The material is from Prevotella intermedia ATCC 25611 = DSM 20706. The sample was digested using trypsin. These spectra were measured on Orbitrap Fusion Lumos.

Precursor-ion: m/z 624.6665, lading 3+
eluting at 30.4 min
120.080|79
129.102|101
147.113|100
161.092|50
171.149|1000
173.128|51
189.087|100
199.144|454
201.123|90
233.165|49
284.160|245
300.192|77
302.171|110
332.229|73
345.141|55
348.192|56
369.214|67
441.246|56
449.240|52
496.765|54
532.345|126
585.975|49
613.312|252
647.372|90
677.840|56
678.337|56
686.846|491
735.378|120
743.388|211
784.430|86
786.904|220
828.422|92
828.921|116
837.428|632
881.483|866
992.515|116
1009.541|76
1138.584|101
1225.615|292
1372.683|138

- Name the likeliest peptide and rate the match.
  VVTSLFSEQPHDSLGKK
Probability correct: 0.99

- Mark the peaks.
  120.080 = immonium F; 129.102 = y1-18; 147.113 = y1; 161.092 = internal-TS-28; 171.149 = a2; 173.128 = internal-VT-28; 189.087 = internal-TS; 199.144 = b2; 201.123 = internal-VT; 284.160 = internal-TSL-18; 300.192 = b3; 302.171 = internal-TSL; 332.229 = y3; 345.141 = internal-SEQ; 348.192 = internal-SLF; 369.214 = b4-18; 441.246 = y8^2; 449.240 = internal-TSLF; 496.765 = y9-17^2; 532.345 = y5; 613.312 = b11^2; 647.372 = b6; 677.840 = y12-18^2; 678.337 = y12-17^2; 686.846 = y12^2; 743.388 = y13^2; 784.430 = y7; 786.904 = y14^2; 828.422 = y15-18^2; 828.921 = y15-17^2; 837.428 = y15^2; 881.483 = y8; 992.515 = y9-17; 1009.541 = y9; 1138.584 = y10; 1225.615 = b11; 1372.683 = y12

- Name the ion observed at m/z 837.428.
  Peak m/z 837.428 -> y15^2: the last 15 residues (TSLFSEQPHDSLGKK), charge 2+.